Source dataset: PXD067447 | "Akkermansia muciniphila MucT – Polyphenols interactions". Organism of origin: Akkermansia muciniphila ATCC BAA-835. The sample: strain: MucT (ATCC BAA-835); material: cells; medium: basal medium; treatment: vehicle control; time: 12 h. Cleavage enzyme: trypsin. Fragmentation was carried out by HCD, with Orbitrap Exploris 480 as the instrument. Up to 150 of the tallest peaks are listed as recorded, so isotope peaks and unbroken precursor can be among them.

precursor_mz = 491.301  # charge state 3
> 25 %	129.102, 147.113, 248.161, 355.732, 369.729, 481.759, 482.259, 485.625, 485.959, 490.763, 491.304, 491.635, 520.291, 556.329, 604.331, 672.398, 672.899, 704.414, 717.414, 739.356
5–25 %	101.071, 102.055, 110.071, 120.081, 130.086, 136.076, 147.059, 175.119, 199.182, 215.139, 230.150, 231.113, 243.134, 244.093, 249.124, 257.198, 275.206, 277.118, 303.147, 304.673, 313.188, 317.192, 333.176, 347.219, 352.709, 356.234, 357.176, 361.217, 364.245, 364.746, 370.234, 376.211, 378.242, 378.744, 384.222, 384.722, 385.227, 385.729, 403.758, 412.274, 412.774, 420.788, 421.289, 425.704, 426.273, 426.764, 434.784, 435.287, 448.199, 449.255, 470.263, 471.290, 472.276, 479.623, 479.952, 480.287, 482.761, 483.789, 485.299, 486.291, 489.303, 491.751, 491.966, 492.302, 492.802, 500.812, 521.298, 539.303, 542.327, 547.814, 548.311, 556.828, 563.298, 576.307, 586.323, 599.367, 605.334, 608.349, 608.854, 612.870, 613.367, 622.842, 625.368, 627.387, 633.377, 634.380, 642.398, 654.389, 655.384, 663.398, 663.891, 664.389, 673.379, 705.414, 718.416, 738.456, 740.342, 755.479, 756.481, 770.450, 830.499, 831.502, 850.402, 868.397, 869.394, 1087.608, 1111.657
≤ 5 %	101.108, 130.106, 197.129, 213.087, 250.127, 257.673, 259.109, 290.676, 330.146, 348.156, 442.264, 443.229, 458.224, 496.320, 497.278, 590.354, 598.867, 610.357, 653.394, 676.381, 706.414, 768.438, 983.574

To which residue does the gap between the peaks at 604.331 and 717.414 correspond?
The step is 113.083; leucine or isoleucine (L/I) has residue mass 113.084 and matches it.

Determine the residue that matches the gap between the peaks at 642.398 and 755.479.
They sit 113.081 apart, and that matches leucine or isoleucine (L/I) (residue mass 113.084).

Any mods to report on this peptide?
No.

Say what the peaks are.
y1 +K at 147.113, y2 +T at 248.161, y4 +QL at 489.303, y5 +D at 604.331, y6 +I at 717.414, y7 +L at 830.499, y9 +EQ at 1087.608, y10(2+) +K at 608.349, y11(2+) +K at 672.398, b2 +KK at 257.198, b2(2+) at 129.102, b4(2+) +KE at 257.673, b5 +Q at 642.398, b6 +L at 755.479, b6(2+) at 378.242, b7(2+) +I at 434.784, b9 +DQ at 1111.657, b9(2+) at 556.329, b10(2+) +L at 612.870, b11(2+) +T at 663.398, y1-NH3 at 130.086, y2-H2O at 230.150, y4-H2O at 471.290, y4-NH3 at 472.276, y5-H2O at 586.323, y11-NH3(2+) at 663.891, b4-H2O at 496.320, b5-NH3 at 625.368, b5-NH3(2+) at 313.188, b6-NH3 at 738.456, b6-NH3(2+) at 369.729, b7-NH3(2+) at 426.273, b8-NH3(2+) at 483.789, b9-NH3(2+) at 547.814, b11-H2O(2+) at 654.389, a1 at 101.108, precursor-H2O(3+) at 485.299, precursor-NH3(3+) at 485.625, int. LT-H2O at 197.129, int. LT at 215.139, int. DQ at 244.093, int. IDQ at 357.176, int. DQLT at 458.224, int. QLID at 470.263, Imm-Q at 101.071, Imm-E at 102.055, b6-NH3(2+) iso1 at 370.234, b6(2+) iso1 at 378.744, b7(2+) iso1 at 435.287, precursor-NH3(3+) iso1 at 485.959, precursor-NH3(3+) iso2 at 486.291, b9-NH3(2+) iso1 at 548.311, b9(2+) iso1 at 556.828, y5 iso1 at 605.334, y10(2+) iso1 at 608.854, b10(2+) iso1 at 613.367, y11-NH3(2+) iso1 at 664.389, y11(2+) iso1 at 672.899, y6 iso1 at 718.416, b6 iso1 at 756.481, y7 iso1 at 831.502

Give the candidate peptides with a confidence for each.
KKKEQLIDQLTK
Certainty: 99%

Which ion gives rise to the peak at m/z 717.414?
m/z 717.414 = y6; the last 6 residues (IDQLTK), charge 1+.

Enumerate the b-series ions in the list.
b2, b4, b5, b6, b7, b9, b10 and b11.

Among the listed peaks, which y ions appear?
y1, y2, y4, y5, y6, y7, y9, y10 and y11.

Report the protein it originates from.
DNA-directed RNA polymerase subunit beta (rpoB, B2UQY2), residues 913 to 924.